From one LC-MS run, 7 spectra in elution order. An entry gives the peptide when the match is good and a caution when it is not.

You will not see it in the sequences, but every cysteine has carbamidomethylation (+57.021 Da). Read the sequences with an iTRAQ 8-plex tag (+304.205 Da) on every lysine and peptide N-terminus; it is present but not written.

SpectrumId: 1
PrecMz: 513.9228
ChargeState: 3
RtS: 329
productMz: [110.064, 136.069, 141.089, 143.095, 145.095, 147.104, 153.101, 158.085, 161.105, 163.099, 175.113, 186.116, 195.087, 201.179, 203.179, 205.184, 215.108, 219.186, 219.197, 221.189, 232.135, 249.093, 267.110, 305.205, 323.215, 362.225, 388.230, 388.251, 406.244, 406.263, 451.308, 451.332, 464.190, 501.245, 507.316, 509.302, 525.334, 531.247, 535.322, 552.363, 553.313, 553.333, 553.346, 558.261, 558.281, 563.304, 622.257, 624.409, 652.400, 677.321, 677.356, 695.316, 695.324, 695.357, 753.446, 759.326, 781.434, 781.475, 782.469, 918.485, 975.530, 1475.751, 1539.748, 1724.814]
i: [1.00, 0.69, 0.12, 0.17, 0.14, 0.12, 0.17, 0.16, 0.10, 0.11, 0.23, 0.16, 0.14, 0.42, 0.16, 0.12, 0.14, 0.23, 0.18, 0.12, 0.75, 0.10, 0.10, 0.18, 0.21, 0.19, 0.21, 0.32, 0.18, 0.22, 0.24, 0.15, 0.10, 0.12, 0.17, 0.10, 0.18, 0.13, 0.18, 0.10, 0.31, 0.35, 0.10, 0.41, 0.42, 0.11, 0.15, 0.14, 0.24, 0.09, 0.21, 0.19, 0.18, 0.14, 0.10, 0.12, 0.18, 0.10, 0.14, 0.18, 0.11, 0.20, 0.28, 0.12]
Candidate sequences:
  TFVEHGM(ox)ADGR	very strong
Modifications: oxidation on M7; Monoisotopic mass: 1538.7454 Da; Matched intensity: 18%; Bonds covered: 6 of 10; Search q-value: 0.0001; Measured neutral mass: 1538.747 Da; Order not shown by the fragments: M7-R11
Marked peaks: 553.333 -> b2+; 652.400 -> b3+; 406.263 -> b1+; 918.485 -> b5+; 525.334 -> a2+; 535.322 -> b2-H2O+; 695.324 -> y7-CH4SO+; 781.434 -> b4+; 622.257 -> y6+; 624.409 -> a3+; 759.326 -> y7+; 501.245 -> y5-CH4SO+; 975.530 -> b6+; 753.446 -> a4+

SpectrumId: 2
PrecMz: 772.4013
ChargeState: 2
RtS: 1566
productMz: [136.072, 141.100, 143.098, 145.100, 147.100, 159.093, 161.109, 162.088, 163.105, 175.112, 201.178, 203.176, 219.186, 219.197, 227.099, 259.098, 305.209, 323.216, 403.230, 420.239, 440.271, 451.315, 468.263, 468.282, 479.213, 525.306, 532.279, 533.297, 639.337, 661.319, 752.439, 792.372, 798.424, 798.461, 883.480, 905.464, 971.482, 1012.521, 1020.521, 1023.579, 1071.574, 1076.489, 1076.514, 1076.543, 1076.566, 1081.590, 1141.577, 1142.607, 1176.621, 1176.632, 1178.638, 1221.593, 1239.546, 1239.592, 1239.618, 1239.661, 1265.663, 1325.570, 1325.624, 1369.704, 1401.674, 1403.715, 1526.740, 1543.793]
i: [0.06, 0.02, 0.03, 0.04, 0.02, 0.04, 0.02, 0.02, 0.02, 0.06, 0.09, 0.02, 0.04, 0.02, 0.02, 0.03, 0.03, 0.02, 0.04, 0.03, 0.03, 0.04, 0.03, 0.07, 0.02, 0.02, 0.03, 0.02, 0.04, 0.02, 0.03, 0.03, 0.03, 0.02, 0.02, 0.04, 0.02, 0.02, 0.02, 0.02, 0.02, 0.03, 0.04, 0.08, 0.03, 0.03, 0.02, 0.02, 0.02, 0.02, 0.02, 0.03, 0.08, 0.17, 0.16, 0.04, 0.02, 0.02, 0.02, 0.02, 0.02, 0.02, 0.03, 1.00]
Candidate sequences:
  YGNLMEEVER	strong
Modifications: only the fixed ones; Monoisotopic mass: 1542.7655 Da; Matched intensity: 45%; Bonds covered: 8 of 9; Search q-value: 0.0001; Measured neutral mass: 1542.788 Da; Order not shown by the fragments: V8-E9
Marked peaks: 1543.793 -> parent+; 468.282 -> b1+; 639.337 -> b3+; 1076.514 -> y9+; 905.464 -> y7+; 403.230 -> y3+; 752.439 -> b4+; 792.372 -> y6+; 532.279 -> y4+; 525.306 -> b2+; 1012.521 -> b6+; 661.319 -> y5+; 883.480 -> b5+; 1369.704 -> b9+; 1141.577 -> b7+

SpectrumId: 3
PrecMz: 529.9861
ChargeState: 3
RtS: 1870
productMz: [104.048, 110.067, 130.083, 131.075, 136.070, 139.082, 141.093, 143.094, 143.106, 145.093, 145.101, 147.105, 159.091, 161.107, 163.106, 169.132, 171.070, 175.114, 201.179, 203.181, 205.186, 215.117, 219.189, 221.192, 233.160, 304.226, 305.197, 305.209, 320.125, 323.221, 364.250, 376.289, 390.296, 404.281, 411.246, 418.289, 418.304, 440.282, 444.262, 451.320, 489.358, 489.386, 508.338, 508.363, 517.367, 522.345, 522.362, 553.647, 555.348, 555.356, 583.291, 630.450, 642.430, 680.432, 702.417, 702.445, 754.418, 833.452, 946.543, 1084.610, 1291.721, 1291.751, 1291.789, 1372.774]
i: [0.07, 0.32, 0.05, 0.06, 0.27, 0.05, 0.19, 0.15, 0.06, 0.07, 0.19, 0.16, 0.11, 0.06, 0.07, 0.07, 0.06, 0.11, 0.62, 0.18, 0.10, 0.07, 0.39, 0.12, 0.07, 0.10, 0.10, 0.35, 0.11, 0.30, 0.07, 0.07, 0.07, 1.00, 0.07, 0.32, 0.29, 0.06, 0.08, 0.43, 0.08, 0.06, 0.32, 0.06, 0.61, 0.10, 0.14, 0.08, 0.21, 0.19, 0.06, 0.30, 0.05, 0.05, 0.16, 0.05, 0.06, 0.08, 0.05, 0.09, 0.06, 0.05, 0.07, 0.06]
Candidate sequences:
  VIIFGDMGK	very strong
Modifications: only the fixed ones; Monoisotopic mass: 1586.9316 Da; Matched intensity: 28%; Bonds covered: 5 of 8; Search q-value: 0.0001; Measured neutral mass: 1586.936 Da; Order not shown by the fragments: F4-M7
Marked peaks: 404.281 -> b1+; 517.367 -> b2+; 451.320 -> y1+; 508.338 -> y2+; 630.450 -> b3+; 320.125 -> internal-FGD; 376.289 -> a1+

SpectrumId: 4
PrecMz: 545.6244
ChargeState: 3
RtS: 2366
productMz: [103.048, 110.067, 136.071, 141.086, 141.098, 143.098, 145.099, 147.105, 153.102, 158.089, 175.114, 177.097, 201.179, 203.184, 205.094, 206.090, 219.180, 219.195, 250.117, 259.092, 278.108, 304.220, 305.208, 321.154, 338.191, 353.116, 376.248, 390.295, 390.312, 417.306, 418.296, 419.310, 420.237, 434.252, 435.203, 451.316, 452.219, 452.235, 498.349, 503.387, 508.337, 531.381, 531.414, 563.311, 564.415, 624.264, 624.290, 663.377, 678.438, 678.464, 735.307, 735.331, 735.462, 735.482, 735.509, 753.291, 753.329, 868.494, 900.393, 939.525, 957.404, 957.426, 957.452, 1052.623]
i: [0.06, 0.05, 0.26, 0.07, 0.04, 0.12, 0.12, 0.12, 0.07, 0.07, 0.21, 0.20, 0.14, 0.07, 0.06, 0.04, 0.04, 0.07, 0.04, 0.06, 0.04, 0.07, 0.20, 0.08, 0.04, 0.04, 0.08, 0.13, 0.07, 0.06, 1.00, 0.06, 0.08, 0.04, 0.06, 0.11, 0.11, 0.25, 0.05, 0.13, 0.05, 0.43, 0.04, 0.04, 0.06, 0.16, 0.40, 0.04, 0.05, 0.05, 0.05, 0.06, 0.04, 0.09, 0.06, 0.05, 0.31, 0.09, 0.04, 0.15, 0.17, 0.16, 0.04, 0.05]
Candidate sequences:
  LLFGFEGDNYR	very strong
Modifications: only the fixed ones; Monoisotopic mass: 1633.8407 Da; Matched intensity: 38%; Bonds covered: 7 of 10; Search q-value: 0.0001; Protein's organism: Arachis hypogaea; Measured neutral mass: 1633.851 Da; Order not shown by the fragments: G7-D8, N9-R11
Marked peaks: 418.296 -> b1+; 531.381 -> b2+; 753.329 -> y6+; 957.404 -> y8+; 624.264 -> y5+; 390.295 -> a1+; 503.387 -> a2+; 452.219 -> y3+; 321.154 -> y2-NH3+; 435.203 -> y3-NH3+; 678.438 -> b3+; 735.307 -> y6-H2O+; 900.393 -> y7+; 735.462 -> b4+

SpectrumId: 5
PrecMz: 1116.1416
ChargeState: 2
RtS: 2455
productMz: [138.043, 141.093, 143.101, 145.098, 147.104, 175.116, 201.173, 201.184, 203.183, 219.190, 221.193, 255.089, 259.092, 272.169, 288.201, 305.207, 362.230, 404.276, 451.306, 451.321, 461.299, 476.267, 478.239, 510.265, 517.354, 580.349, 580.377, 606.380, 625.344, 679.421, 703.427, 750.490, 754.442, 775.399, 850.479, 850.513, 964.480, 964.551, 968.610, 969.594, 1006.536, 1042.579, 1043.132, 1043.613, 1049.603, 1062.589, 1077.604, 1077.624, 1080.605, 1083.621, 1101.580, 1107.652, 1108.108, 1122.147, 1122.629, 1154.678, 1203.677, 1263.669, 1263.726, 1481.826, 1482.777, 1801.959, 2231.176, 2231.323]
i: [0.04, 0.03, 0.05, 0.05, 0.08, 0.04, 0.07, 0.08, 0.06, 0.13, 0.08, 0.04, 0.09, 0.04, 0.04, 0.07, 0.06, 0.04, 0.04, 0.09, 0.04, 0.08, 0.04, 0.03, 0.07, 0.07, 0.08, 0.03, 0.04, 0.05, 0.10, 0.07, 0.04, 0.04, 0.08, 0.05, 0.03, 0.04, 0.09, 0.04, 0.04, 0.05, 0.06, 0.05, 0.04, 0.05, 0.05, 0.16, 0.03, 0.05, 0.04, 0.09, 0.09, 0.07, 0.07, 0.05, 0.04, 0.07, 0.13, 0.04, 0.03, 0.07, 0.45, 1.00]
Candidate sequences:
  GNLNFNIADAFAVKE	strong
Modifications: only the fixed ones; Monoisotopic mass: 2230.2207 Da; Matched intensity: 8%; Bonds covered: 6 of 14; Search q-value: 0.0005; Measured neutral mass: 2230.269 Da; Order not shown by the fragments: N2-F5, N6-I7, A8-D9, A10-A12, V13-K14
Marked peaks: 850.479 -> b5+; 1263.669 -> b9+; 362.230 -> b1+; 679.421 -> y3+; 1077.604 -> b7+; 1042.579 -> b14++; 1049.603 -> a7+

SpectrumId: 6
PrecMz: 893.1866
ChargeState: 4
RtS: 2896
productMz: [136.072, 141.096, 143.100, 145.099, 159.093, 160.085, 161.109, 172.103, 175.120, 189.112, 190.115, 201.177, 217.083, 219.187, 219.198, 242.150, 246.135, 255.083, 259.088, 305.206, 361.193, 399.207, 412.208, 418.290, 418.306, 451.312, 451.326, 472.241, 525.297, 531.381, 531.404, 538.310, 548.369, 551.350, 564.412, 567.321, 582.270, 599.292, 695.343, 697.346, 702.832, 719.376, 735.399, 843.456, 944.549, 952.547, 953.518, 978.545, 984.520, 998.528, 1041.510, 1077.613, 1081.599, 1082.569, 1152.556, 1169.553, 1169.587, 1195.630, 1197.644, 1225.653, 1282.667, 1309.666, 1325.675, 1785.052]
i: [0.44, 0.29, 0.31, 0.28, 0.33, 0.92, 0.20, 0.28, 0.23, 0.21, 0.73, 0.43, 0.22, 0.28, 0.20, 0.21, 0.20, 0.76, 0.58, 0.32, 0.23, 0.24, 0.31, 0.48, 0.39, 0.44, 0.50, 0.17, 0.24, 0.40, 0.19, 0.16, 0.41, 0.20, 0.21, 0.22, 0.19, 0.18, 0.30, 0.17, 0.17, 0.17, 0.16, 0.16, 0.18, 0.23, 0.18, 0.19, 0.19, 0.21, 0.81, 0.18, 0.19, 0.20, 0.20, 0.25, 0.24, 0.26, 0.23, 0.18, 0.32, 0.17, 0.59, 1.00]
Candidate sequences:
  IIYEEEDELQENDSEFLQGGTMQYQTR	weak
Measured neutral mass: 3568.717 Da
Marked peaks: 418.290 -> b1+; 531.381 -> b2+; 695.343 -> y5+; 1169.553 -> y10+; 175.120 -> y1+; 952.547 -> b5+

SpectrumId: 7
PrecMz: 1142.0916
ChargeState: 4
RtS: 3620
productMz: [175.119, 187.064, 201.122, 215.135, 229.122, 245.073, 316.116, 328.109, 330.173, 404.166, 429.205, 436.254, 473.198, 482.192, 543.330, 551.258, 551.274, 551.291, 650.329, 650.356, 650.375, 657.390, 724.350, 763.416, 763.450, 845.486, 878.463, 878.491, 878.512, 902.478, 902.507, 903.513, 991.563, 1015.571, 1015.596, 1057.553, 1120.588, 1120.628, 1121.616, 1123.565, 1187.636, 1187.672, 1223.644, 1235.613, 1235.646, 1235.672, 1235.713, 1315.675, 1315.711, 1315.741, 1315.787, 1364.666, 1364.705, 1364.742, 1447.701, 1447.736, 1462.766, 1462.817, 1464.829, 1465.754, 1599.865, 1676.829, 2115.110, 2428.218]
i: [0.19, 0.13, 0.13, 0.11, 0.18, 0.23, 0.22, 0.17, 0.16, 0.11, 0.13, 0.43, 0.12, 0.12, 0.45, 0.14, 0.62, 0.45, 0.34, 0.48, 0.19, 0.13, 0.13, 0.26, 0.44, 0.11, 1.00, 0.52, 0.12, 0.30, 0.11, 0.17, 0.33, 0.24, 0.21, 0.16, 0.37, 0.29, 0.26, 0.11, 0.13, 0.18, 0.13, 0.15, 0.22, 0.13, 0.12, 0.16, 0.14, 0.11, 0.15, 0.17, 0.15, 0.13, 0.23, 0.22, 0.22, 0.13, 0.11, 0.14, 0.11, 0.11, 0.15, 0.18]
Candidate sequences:
  MDVIDLEDETIDAEILNSMAVTNEHFQTALGTSNPSALR	strong
Modifications: only the fixed ones; Monoisotopic mass: 4564.2256 Da; Matched intensity: 47%; Bonds covered: 18 of 38; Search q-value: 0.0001; Protein's organism: Arachis hypogaea; Measured neutral mass: 4564.337 Da; Order not shown by the fragments: T10-M19, A20-E24, T28-A29, G31-N34, P35-L38
Marked peaks: 878.463 -> b5+; 551.274 -> b2+; 650.356 -> b3+; 543.330 -> y5+; 763.450 -> b4+; 436.254 -> b1+; 1120.588 -> b7+; 991.563 -> b6+; 902.478 -> y9+; 1015.571 -> y10+; 1447.701 -> b10-H2O+; 316.116 -> internal-DAE; 1462.766 -> y14+; 175.119 -> y1+; 2428.218 -> y23-H2O+; 1364.666 -> b9+; 1057.553 -> y20++; 1235.613 -> b8+; 1315.711 -> y13+; 1187.636 -> y12+; 1599.865 -> y15+

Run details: Taxon: Arachis hypogaea. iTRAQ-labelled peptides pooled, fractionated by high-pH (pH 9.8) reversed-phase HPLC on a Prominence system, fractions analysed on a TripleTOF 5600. Experimental condition: run type: fraction series; material: shell; extract: high-pH reversed-phase peptide fraction; itraq channels: mixed treatment conditions. Proteolytic enzyme: trypsin. For these measurements the instrument was TripleTOF 5600.